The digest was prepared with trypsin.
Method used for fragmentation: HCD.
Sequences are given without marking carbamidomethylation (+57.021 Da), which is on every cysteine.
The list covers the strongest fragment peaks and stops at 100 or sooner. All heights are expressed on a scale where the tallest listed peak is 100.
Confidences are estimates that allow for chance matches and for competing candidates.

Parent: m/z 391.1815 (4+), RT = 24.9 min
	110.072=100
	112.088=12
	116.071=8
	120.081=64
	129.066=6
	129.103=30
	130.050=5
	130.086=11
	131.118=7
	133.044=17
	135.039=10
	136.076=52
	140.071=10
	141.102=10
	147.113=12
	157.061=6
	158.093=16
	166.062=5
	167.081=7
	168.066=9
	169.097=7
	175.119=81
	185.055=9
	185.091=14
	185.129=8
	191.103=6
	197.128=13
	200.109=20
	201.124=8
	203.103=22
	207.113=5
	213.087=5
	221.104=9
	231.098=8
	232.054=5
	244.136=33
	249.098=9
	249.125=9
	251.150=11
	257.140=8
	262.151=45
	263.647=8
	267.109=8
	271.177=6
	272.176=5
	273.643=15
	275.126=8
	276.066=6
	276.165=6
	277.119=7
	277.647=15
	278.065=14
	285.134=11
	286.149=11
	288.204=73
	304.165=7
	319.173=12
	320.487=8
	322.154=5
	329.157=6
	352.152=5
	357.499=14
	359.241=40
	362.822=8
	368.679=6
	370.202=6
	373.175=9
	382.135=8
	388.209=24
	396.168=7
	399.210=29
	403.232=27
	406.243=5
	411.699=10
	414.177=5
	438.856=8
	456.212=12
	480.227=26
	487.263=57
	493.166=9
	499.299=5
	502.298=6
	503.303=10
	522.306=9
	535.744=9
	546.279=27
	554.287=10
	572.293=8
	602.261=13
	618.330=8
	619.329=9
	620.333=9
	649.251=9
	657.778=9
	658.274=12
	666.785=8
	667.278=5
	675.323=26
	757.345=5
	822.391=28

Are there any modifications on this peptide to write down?
No modification to report.

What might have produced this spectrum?
KTEDEHFEFHSR 99%

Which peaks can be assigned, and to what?
mz,ion
110.072,Imm-H
175.119,y1
120.081,Imm-F
262.151,y2
399.210,y3
822.391,y6
546.279,y4
480.227,y7 2+
675.323,y5
203.103,internal TE-CO
200.109,y3 2+
158.093,y1-NH3
273.643,y4 2+
602.261,y9 2+
112.088,Imm-R-NH3
456.212,b4-H2O
658.274,y10-NH3 2+
285.134,internal HF
411.699,y6 2+
249.125,internal FE-CO
249.098,internal EH-H2O
535.744,y8-H2O 2+
657.778,y10-H2O 2+
320.487,y7 3+
267.109,internal EH
231.098,internal TE
382.135,internal DEH
257.140,internal HF-CO
666.785,y10 2+
396.168,internal EHF-H2O
277.119,internal FE
329.157,y5-H2O 2+
191.103,y3-H2O 2+
213.087,internal TE-H2O
414.177,internal EHF